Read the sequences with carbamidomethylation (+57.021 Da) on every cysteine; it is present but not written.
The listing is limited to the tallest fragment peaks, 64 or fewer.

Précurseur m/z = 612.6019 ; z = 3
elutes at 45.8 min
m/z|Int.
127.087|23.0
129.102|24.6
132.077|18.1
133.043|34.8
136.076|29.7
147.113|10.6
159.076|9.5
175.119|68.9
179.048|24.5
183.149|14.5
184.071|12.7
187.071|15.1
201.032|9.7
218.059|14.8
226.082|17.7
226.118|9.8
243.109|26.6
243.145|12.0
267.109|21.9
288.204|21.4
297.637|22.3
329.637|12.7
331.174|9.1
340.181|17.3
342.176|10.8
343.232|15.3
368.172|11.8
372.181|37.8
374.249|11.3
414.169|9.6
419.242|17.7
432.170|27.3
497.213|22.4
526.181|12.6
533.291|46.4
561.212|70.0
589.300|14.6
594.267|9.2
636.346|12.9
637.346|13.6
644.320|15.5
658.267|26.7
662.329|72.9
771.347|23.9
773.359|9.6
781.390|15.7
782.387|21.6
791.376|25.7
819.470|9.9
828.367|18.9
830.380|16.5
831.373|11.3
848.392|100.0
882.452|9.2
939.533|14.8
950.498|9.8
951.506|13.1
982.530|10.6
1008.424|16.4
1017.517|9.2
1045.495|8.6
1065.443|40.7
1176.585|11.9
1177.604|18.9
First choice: M[Oxidation]FHEPIGCGEQ[Deamidated]NMLR
Confidence: moderate, 80%
Lower-ranked matches: M[Oxidation]FHEPIGCGEQ[Deamidated]NMIR (very weak, 10%); M[Oxidation]FHEPIGCGEQN[Deamidated]MLR (very weak, 5%)
Observed mass: 1834.784 Da
Peaks accounted for, assuming the first:
  175.119 y1
  288.204 y2
  419.242 y3
  533.291 y4
  662.329 y5
  791.376 y6
  848.392 y7
  1008.424 y8
  1065.443 y9
  432.170 b3
  561.212 b4
  658.267 b5
  329.637 b5(2+)
  771.347 b6
  828.367 b7
  773.359 y6-18
  830.380 y7-18
  831.373 y7-17
  368.172 b3-64
  497.213 b4-64
  594.267 b5-64
  159.076 internal GE-28
  187.071 internal GE
  218.059 internal GC
  267.109 internal HE
  133.043 C(cam) immonium

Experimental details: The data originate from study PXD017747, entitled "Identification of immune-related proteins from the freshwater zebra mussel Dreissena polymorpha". Species of origin: Dreissena polymorpha. Proteins were cut into peptides with trypsin. Mass spectrometer: Q Exactive HF.